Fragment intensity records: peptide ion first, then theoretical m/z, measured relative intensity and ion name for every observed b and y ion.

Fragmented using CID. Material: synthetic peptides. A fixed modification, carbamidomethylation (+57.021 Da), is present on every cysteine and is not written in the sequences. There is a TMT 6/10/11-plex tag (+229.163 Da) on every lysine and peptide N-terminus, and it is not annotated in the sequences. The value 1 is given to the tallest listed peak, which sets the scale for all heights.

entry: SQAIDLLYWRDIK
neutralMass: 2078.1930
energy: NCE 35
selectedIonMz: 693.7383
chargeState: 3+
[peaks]
317.20 (rel. 0.020)(b1) 376.28 (rel. 0.080)(y1) 445.26 (rel. 0.030)(b2) 489.36 (rel. 0.160)(y2) 516.30 (rel. 0.060)(b3) 555.32 (rel. 0.030)(y6^2) 604.39 (rel. 0.090)(y3) 611.86 (rel. 0.030)(y7^2)
629.38 (rel. 0.140)(b4) 668.40 (rel. 1.000)(y8^2) 725.92 (rel. 0.040)(y9^2) 738.41 (rel. 0.040)(b10^2) 744.41 (rel. 0.520)(b5) 760.49 (rel. 0.010)(y4) 782.46 (rel. 0.040)(y10^2) 795.93 (rel. 0.230)(b11^2)
817.98 (rel. 0.060)(y11^2) 852.47 (rel. 0.030)(b12^2) 857.49 (rel. 0.070)(b6) 882.01 (rel. 0.050)(y12^2) 946.57 (rel. 0.020)(y5) 970.58 (rel. 0.080)(b7) 1133.64 (rel. 0.040)(b8)

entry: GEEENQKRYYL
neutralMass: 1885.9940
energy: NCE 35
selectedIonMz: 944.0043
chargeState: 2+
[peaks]
416.23 (rel. 0.151)(b2) 545.28 (rel. 0.226)(b3) 607.35 (rel. 0.113)(y7^2) 614.33 (rel. 0.094)(y4) 637.34 (rel. 0.038)(b7^2) 671.87 (rel. 0.208)(y8^2) 674.32 (rel. 0.302)(b4) 715.39 (rel. 0.528)(b8^2)
736.39 (rel. 0.509)(y9^2) 788.36 (rel. 0.321)(b5) 796.93 (rel. 0.264)(b9^2) 800.91 (rel. 0.076)(y10^2) 878.46 (rel. 1.000)(b10^2) 916.42 (rel. 0.113)(b6) 971.59 (rel. 0.113)(y5) 1099.65 (rel. 0.094)(y6)
1213.69 (rel. 0.377)(y7) 1273.68 (rel. 0.057)(b7) 1342.73 (rel. 0.170)(y8) 1471.77 (rel. 0.113)(y9) 1600.82 (rel. 0.019)(y10)

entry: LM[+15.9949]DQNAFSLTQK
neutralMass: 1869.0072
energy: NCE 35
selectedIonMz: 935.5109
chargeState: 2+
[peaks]
376.28 (rel. 0.143)(y1) 605.32 (rel. 0.714)(b3) 805.50 (rel. 0.286)(y5) 952.57 (rel. 0.143)(y6) 1023.60 (rel. 0.143)(y7) 1265.64 (rel. 1.000)(b9)

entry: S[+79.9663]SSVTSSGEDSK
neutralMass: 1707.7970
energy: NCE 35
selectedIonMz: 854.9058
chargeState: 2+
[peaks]
376.28 (rel. 0.090)(y1) 397.17 (rel. 0.130)(b1) 463.31 (rel. 1.000)(y2) 484.20 (rel. 0.030)(b2) 569.79 (rel. 0.020)(y9^2) 571.23 (rel. 0.030)(b3) 578.33 (rel. 0.180)(y3) 613.31 (rel. 0.030)(y10^2)
656.83 (rel. 0.030)(y11^2) 670.30 (rel. 0.100)(b4) 707.38 (rel. 0.070)(y4) 764.40 (rel. 0.240)(y5) 771.35 (rel. 0.050)(b5) 938.46 (rel. 0.250)(y7) 1002.43 (rel. 0.010)(b8) 1039.51 (rel. 0.520)(y8)
1131.48 (rel. 0.120)(b9) 1138.58 (rel. 0.150)(y9) 1225.61 (rel. 0.110)(y10) 1246.50 (rel. 0.440)(b10) 1312.64 (rel. 0.230)(y11) 1333.54 (rel. 0.020)(b11)

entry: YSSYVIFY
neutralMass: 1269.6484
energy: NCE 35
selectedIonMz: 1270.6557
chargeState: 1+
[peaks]
393.23 (rel. 0.020)(b1) 480.27 (rel. 0.030)(b2) 567.30 (rel. 0.070)(b3) 730.36 (rel. 0.360)(b4) 829.43 (rel. 0.780)(b5) 878.43 (rel. 0.020)(y7) 942.51 (rel. 1.000)(b6) 1089.58 (rel. 0.950)(b7)

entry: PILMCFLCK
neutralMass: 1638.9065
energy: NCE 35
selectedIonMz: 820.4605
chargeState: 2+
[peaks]
327.22 (rel. 0.020)(b1) 376.28 (rel. 0.540)(y1) 440.31 (rel. 0.600)(b2) 478.75 (rel. 0.010)(y5^2) 536.31 (rel. 0.520)(y2) 553.39 (rel. 0.820)(b3) 649.39 (rel. 0.350)(y3) 657.35 (rel. 0.050)(y8^2)
684.43 (rel. 0.890)(b4) 796.46 (rel. 0.450)(y4) 844.46 (rel. 0.320)(b5) 956.49 (rel. 0.960)(y5) 991.53 (rel. 0.340)(b6) 1087.53 (rel. 1.000)(y6) 1104.61 (rel. 0.360)(b7) 1200.61 (rel. 0.750)(y7)
1264.65 (rel. 0.170)(b8) 1313.70 (rel. 0.120)(y8)

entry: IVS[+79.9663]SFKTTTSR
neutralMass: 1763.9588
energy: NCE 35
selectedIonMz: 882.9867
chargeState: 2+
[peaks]
283.15 (rel. 0.020)(y5^2) 343.25 (rel. 0.220)(b1) 363.20 (rel. 0.040)(y3) 442.32 (rel. 0.190)(b2) 464.25 (rel. 0.070)(y4) 535.31 (rel. 0.010)(y7^2) 565.29 (rel. 0.110)(y5) 578.83 (rel. 0.030)(y8^2)
600.84 (rel. 0.040)(b6^2) 662.33 (rel. 0.140)(y9^2) 696.35 (rel. 0.030)(b4) 701.89 (rel. 0.020)(b8^2) 711.86 (rel. 0.030)(y10^2) 752.41 (rel. 0.030)(b9^2) 795.93 (rel. 0.100)(b10^2) 843.42 (rel. 1.000)(b5)
922.55 (rel. 0.080)(y6) 1069.62 (rel. 0.060)(y7) 1156.65 (rel. 0.400)(y8) 1200.68 (rel. 0.050)(b6) 1323.65 (rel. 0.080)(y9) 1422.72 (rel. 0.040)(y10) 1590.85 (rel. 0.020)(b10)

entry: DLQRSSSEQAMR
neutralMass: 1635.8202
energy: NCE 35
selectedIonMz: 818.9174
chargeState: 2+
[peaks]
345.20 (rel. 0.050)(b1) 458.28 (rel. 0.020)(b2) 505.26 (rel. 0.080)(y4) 566.79 (rel. 0.010)(b8^2) 586.34 (rel. 0.020)(b3) 590.28 (rel. 0.020)(y10^2) 630.82 (rel. 0.020)(b9^2) 646.82 (rel. 1.000)(y11^2)
666.34 (rel. 0.060)(b10^2) 721.33 (rel. 0.030)(y6) 731.86 (rel. 0.190)(b11^2) 742.44 (rel. 0.080)(b4) 808.36 (rel. 0.010)(y7) 895.39 (rel. 0.080)(y8) 1132.58 (rel. 0.100)(b8) 1260.64 (rel. 0.010)(b9)
1292.64 (rel. 0.020)(y11) 1331.68 (rel. 0.010)(b10) 1462.72 (rel. 0.050)(b11)

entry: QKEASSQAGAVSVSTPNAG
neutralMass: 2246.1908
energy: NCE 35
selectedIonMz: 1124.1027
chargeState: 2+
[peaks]
358.23 (rel. 0.186)(b1) 459.22 (rel. 0.085)(y5) 546.25 (rel. 0.169)(y6) 645.32 (rel. 0.119)(y7) 673.38 (rel. 0.034)(b9^2) 708.90 (rel. 0.424)(b10^2) 715.49 (rel. 0.203)(b2) 732.35 (rel. 0.153)(y8)
758.43 (rel. 0.915)(b11^2) 801.95 (rel. 0.864)(b12^2) 831.42 (rel. 0.051)(y9) 851.48 (rel. 0.559)(b13^2) 895.00 (rel. 0.237)(b14^2) 915.57 (rel. 0.186)(b4) 945.52 (rel. 0.491)(b15^2) 959.48 (rel. 0.169)(y11)
1002.60 (rel. 0.186)(b5) 1051.07 (rel. 0.508)(b17^2) 1086.59 (rel. 1.000)(b18^2) 1089.63 (rel. 0.203)(b6) 1158.57 (rel. 0.034)(y13) 1217.69 (rel. 0.237)(b7) 1245.61 (rel. 0.034)(y14) 1288.73 (rel. 0.407)(b8)
1345.75 (rel. 0.186)(b9) 1416.78 (rel. 0.254)(b10) 1515.85 (rel. 0.695)(b11) 1602.89 (rel. 0.068)(b12) 1701.95 (rel. 0.203)(b13) 1788.99 (rel. 0.068)(b14) 1890.03 (rel. 0.119)(b15)

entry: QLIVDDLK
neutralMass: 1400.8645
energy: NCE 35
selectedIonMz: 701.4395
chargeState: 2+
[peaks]
358.23 (rel. 0.290)(b1) 360.21 (rel. 0.020)(y4^2) 376.28 (rel. 0.170)(y1) 471.31 (rel. 0.300)(b2) 489.36 (rel. 1.000)(y2) 584.40 (rel. 0.320)(b3) 604.39 (rel. 0.480)(y3) 683.47 (rel. 0.140)(b4)
719.41 (rel. 0.140)(y4) 798.49 (rel. 0.340)(b5) 818.48 (rel. 0.250)(y5) 913.52 (rel. 0.380)(b6) 931.57 (rel. 0.140)(y6) 1026.60 (rel. 0.030)(b7) 1044.65 (rel. 0.100)(y7)

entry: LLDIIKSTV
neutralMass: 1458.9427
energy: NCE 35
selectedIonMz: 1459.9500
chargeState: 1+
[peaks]
456.34 (rel. 0.030)(b2) 571.37 (rel. 0.330)(b3) 663.42 (rel. 0.190)(y4) 684.45 (rel. 0.180)(b4) 776.51 (rel. 0.140)(y5) 797.53 (rel. 0.290)(b5) 889.59 (rel. 0.410)(y6) 1004.62 (rel. 0.100)(y7)
1117.70 (rel. 0.140)(y8) 1154.79 (rel. 1.000)(b6) 1241.82 (rel. 0.390)(b7) 1342.87 (rel. 0.220)(b8)

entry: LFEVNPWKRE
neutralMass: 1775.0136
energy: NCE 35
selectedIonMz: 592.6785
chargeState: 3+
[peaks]
304.16 (rel. 0.029)(y2) 343.25 (rel. 0.286)(b1) 472.78 (rel. 0.428)(y5^2) 490.32 (rel. 0.314)(b2) 529.80 (rel. 0.171)(y6^2) 579.34 (rel. 1.000)(y7^2) 619.37 (rel. 0.914)(b3) 643.86 (rel. 0.143)(y8^2)
661.42 (rel. 0.057)(y3) 717.39 (rel. 0.914)(y9^2) 718.43 (rel. 0.514)(b4) 736.94 (rel. 0.200)(b8^2) 832.48 (rel. 0.543)(b5) 929.53 (rel. 0.057)(b6) 944.55 (rel. 0.114)(y5) 1058.59 (rel. 0.029)(y6)

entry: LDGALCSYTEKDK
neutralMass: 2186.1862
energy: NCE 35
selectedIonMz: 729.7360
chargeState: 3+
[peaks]
343.25 (rel. 0.062)(b1) 376.28 (rel. 0.448)(y1) 424.78 (rel. 0.167)(y3^2) 458.28 (rel. 0.396)(b2) 489.31 (rel. 0.052)(y4^2) 491.30 (rel. 0.062)(y2) 515.30 (rel. 0.042)(b3) 539.83 (rel. 0.094)(y5^2)
586.34 (rel. 0.156)(b4) 621.36 (rel. 0.115)(y6^2) 664.88 (rel. 0.115)(y7^2) 699.42 (rel. 0.271)(b5) 744.89 (rel. 0.115)(y8^2) 801.43 (rel. 0.062)(y9^2) 836.95 (rel. 0.073)(y10^2) 848.56 (rel. 0.125)(y3)
859.45 (rel. 0.083)(b6) 865.46 (rel. 0.885)(y11^2) 906.47 (rel. 1.000)(b12^2) 922.98 (rel. 0.312)(y12^2) 946.49 (rel. 0.031)(b7) 977.60 (rel. 0.042)(y4) 1078.65 (rel. 0.052)(y5) 1109.55 (rel. 0.021)(b8)
1210.60 (rel. 0.031)(b9) 1241.71 (rel. 0.021)(y6) 1328.75 (rel. 0.021)(y7) 1339.64 (rel. 0.042)(b10) 1488.78 (rel. 0.010)(y8)